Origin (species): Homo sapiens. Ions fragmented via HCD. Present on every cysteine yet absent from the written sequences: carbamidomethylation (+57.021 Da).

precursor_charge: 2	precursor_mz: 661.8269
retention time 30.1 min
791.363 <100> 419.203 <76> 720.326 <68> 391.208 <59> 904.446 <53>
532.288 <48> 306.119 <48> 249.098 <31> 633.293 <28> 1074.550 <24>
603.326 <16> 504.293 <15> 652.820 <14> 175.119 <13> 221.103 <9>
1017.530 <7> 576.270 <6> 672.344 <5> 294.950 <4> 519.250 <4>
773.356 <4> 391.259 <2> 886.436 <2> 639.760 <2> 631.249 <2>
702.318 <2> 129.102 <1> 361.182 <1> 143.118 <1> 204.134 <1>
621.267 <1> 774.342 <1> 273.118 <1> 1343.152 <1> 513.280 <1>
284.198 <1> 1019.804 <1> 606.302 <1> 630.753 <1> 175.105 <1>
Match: [Gln->pyro-Glu]-QHGLLASGGGTADR (99%)
PTMs: cyclisation to pyroglutamate on the N-terminus
Calculated monoisotopic mass: 1321.6375 Da
Explained intensity: 97%
Protein match: Fizzy-related protein homolog (FZR1, Q9UM11)
Protein positions: 367-380
Species: Homo sapiens
Stretches of unproven order: G10-T11, A12-D13
Annotated peaks: y1 (175.119); y3 (361.182); y5 (519.250); y6 (576.270); y7 (633.293); y8 (720.326); y9 (791.363); y10 (904.446); y11 (1017.530); y12 (1074.550); y13 2+ (606.302); b2 (249.098); b3 (306.119); b4 (419.203); b5 (532.288); b6 (603.326); y2-NH3 (273.118); y8-H2O (702.318); y9-H2O (773.356); y9-NH3 (774.342); y10-H2O (886.436); b7-H2O (672.344); a2 (221.103); a4 (391.208); a5 (504.293); prec-H2O 2+ (652.820); GLL internal (284.198)